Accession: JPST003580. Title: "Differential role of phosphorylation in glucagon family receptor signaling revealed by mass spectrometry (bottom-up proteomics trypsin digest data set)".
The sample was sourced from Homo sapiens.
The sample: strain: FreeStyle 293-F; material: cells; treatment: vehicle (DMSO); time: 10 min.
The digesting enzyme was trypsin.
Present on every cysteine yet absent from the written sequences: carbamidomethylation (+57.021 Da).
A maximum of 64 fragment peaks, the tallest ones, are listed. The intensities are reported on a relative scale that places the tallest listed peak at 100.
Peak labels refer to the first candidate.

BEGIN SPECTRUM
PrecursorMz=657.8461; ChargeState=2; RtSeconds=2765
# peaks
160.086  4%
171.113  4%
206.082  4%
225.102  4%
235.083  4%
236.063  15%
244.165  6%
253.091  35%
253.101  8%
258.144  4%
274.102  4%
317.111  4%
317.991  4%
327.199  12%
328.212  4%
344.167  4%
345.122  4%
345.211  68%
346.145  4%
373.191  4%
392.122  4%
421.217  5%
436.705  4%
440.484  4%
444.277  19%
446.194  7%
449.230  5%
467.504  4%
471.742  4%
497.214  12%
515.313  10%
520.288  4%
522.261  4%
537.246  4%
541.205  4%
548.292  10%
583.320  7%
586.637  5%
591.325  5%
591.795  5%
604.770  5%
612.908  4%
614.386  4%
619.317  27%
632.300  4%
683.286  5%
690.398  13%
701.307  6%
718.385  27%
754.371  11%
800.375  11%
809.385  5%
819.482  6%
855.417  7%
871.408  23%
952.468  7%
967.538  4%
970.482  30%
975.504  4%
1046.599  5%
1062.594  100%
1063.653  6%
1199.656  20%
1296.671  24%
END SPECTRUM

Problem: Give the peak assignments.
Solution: y3+ +PTK = 345.21, y4+ +V = 444.28, y5+ +A = 515.31, y6+ +V = 614.39, y10+ = 1062.59, y11+ +H = 1199.66, b2+ +DH = 253.09, b4+ +PF = 497.21, b6+ +GF = 701.31, b7+ +V = 800.38, b8+ +A = 871.41, b9+ +V = 970.48, y3-H2O+ = 327.20, y11-H2O++ = 591.33, b2-H2O+ = 235.08, b6-H2O+ = 683.29, b9-H2O+ = 952.47, a2+ = 225.10, int VA = 171.11

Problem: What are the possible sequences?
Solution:
#1 DHPFGFVAVPTK, 0.99